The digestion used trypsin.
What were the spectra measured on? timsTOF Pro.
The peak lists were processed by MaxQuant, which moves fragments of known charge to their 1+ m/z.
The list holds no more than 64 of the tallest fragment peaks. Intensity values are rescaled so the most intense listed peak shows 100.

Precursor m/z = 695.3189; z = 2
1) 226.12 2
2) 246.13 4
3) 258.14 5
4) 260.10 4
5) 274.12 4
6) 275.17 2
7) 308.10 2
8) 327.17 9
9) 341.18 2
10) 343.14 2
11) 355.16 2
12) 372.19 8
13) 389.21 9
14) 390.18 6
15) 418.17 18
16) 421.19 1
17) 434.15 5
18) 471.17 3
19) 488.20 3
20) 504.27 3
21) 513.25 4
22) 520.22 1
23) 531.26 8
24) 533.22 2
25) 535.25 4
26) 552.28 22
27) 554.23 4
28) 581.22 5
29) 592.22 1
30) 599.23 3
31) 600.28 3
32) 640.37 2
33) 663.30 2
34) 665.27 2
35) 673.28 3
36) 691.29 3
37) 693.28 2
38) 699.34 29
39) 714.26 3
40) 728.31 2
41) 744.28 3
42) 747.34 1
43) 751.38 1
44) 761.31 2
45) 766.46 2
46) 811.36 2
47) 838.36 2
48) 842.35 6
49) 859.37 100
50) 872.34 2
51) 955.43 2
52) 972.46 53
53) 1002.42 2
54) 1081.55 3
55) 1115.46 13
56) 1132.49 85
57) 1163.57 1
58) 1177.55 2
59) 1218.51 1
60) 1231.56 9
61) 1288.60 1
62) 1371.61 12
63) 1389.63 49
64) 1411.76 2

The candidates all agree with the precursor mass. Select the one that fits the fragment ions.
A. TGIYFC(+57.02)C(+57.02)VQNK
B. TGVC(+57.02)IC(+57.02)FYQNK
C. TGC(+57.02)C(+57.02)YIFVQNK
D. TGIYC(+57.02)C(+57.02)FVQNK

B

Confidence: very strong
Peak assignments: 859.37 (y6); 1132.49 (y8); 972.46 (y7); 1389.63 (prec); 699.34 (y5); 552.28 (y4); 418.17 (b4); 1115.46 (y8-NH3); 1231.56 (y9); 389.21 (y3); 372.19 (y3-NH3); 531.26 (b5); 390.18 (a4); 842.35 (y6-NH3); 258.14 (b3); 434.15 (int(C(+57.02)IC(+57.02))); 581.22 (int(C(+57.02)IC(+57.02)F)); 274.12 (int(C(+57.02)I)); 535.25 (y4-NH3); 246.13 (int(C(+57.02)I-CO)); 513.25 (b5-H2O); 471.17 (int(C(+57.02)FY)); 599.23 (int(C(+57.02)FYQ)); 673.28 (b6-H2O); 691.29 (b6); 955.43 (y7-NH3); 663.30 (a6); 838.36 (b7); 533.22 (int(VC(+57.02)IC(+57.02))); 421.19 (int(IC(+57.02)F))